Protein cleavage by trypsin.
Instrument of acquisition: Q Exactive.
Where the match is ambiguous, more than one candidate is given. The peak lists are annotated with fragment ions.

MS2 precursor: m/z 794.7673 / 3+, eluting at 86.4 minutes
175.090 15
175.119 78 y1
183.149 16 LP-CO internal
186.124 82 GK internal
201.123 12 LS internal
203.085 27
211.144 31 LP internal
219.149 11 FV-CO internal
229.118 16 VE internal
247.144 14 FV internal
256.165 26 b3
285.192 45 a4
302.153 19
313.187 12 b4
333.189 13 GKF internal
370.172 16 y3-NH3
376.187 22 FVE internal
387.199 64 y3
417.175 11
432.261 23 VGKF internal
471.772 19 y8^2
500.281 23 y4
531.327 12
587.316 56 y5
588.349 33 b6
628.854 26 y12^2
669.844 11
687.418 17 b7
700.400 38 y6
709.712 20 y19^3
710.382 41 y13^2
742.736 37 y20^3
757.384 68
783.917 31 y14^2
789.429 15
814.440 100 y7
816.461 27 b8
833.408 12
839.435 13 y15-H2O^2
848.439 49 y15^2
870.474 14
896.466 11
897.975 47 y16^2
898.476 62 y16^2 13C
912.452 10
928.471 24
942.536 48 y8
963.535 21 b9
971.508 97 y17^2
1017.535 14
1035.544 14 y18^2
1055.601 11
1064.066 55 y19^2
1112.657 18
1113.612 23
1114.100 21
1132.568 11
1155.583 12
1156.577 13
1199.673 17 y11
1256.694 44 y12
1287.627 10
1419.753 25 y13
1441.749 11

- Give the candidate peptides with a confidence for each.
  GVVGKFVEFYGSGLKNLSLPDR - 0.99